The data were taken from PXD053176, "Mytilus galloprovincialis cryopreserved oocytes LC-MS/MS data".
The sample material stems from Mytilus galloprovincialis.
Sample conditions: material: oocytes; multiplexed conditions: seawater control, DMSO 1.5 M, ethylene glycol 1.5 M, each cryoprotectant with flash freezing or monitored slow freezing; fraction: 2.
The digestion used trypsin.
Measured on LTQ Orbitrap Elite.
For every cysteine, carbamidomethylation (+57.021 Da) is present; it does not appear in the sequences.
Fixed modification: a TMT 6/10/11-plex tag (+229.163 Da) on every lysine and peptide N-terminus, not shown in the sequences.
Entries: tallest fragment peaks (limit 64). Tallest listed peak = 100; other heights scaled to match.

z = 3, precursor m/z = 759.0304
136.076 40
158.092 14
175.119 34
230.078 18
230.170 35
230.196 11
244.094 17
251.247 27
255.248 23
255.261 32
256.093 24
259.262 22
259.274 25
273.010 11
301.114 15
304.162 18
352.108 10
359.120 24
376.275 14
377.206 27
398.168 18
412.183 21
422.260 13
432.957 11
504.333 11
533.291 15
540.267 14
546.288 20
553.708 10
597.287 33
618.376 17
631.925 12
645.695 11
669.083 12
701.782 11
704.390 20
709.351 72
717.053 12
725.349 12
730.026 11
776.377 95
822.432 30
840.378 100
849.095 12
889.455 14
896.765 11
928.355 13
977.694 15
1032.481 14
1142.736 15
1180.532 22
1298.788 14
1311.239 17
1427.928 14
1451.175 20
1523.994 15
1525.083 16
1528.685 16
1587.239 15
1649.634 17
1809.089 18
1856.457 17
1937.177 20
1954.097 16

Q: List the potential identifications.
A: M[+15.9949]YGQDLAADNEIYLEER
Chance of being right: 99%

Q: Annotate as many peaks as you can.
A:
* 840.378 = b5
* 776.377 = b5-CH4SO
* 709.351 = y5
* 136.076 = imm. Y
* 230.170 = intact tag
* 175.119 = y1
* 597.287 = b3
* 822.432 = y6
* 377.206 = b1
* 359.120 = internal DNE
* 1180.532 = y9
* 546.288 = y4
* 304.162 = y2
* 301.114 = internal GQD
* 533.291 = b3-CH4SO
* 540.267 = b2
* 158.092 = y1-NH3
* 725.349 = b4